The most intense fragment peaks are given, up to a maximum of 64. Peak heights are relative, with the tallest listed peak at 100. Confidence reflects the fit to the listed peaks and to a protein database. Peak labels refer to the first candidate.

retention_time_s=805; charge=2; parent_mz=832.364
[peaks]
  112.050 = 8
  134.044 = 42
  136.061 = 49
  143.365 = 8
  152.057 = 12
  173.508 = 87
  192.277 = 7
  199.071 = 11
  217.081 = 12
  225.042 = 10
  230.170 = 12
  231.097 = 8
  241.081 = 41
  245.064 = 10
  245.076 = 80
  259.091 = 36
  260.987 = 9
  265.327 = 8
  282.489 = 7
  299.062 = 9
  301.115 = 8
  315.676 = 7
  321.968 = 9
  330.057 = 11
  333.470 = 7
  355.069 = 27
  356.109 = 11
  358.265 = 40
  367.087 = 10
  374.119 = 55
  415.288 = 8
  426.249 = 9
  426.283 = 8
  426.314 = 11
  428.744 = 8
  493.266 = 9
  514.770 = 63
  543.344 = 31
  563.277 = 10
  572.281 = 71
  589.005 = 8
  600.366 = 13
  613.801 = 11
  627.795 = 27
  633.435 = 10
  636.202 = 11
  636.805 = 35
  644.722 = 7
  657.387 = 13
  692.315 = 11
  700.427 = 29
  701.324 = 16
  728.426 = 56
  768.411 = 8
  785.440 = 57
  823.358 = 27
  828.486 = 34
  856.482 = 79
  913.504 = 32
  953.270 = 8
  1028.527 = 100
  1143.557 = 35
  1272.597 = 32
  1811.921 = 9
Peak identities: 134.044 y1, 636.202 y5, 415.288 b2, 543.344 b3, 600.366 b4, 657.387 b5, 728.426 b6, 785.440 b7, 856.482 b8, 428.744 b8(2+), 913.504 b9, 1028.527 b10, 514.770 b10(2+), 1143.557 b11, 572.281 b11(2+), 1272.597 b12, 636.805 b12(2+), 701.324 b13(2+), 245.076 y2-18, 374.119 y3-18, 768.411 b7-17, 563.277 b11-18(2+), 627.795 b12-18(2+), 692.315 b13-18(2+), 700.427 a6, 828.486 a8, 823.358 prec-18(2+), 231.097 internal EE-28, 241.081 internal EE-18, 259.091 internal EE, 301.115 internal GAGD, 230.170 whole tag
Sequence: K(tmt)GQGGAGAGDDEEED
Confidence: 0.98
Modified residues: a TMT 6/10/11-plex tag on K1 | Share of listed intensity explained: 70% | Backbone bonds with an ion: 13 of 14 | Protein: Small ribosomal subunit protein uS4 (RPS9, P46781) | Protein's organism: Homo sapiens | Neutral mass: 1662.713 Da | Order not fixed by the main ion series: K1-G2

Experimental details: Taxonomy: Homo sapiens. Experimental condition: material: pituitary tumour tissue; clinical group: non-functioning pituitary tumour; extract: TiO2 phosphopeptide enrichment; tmt channels: non-invasive/non-recurrent (126), invasive (127, 129), recurrent (130); fraction: bRPLC fraction 7. The protease used was trypsin. Fragmentation: HCD; instrument: LTQ Orbitrap.